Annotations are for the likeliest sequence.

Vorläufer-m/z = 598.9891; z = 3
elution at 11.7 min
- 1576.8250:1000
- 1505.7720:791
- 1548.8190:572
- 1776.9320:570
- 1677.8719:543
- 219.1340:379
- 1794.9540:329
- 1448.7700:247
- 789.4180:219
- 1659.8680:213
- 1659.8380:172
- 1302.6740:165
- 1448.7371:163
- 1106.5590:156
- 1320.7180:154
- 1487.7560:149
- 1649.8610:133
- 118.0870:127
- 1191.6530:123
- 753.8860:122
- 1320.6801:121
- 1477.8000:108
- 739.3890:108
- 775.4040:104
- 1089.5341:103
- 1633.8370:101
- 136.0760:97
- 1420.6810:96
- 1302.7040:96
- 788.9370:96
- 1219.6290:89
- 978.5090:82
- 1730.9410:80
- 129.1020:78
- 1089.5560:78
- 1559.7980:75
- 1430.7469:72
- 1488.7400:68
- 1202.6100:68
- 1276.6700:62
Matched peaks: 118.0870 [y1], 219.1340 [y2], 775.4040 [b7-17], 788.9370 [b14^2], 789.4180 [y14-17^2], 978.5090 [b8], 1089.5341 [b9-17], 1106.5590 [b9], 1191.6530 [a10], 1202.6100 [b10-17], 1219.6290 [b10], 1302.6740 [b11-18], 1320.6801 [b11], 1430.7469 [b12-18], 1448.7371 [b12], 1487.7560 [b13-18], 1488.7400 [b13-17], 1505.7720 [b13], 1548.8190 [a14], 1559.7980 [b14-17], 1576.8250 [b14], 1649.8610 [a15], 1659.8380 [b15-18], 1677.8719 [b15], 1794.9540 [precursor]
Sequence: EARARHAWQLTQGATV, very high
Theoretical neutral mass: 1793.9285 Da; Precursor error: +9.4 ppm; Intensity explained: 73%; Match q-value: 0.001; Source protein: Tumor necrosis factor ligand superfamily member 9 (TNFSF9, P41273); Position in protein: 219-234

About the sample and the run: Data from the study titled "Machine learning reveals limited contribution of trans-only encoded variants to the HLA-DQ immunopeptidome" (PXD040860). This one is from Homo sapiens. The sample: run type: fraction series; strain: IHW09061; material: HLA-homozygous B lymphoblastoid cells; medium: RPMI with 15% fetal bovine serum and sodium pyruvate; extract: HLA-DQ-bound peptides (SPVL3 antibody affinity eluate); fraction: RP-HPLC fraction 20. Enzyme: none (no digestion step). For these measurements the instrument was TripleTOF 5600.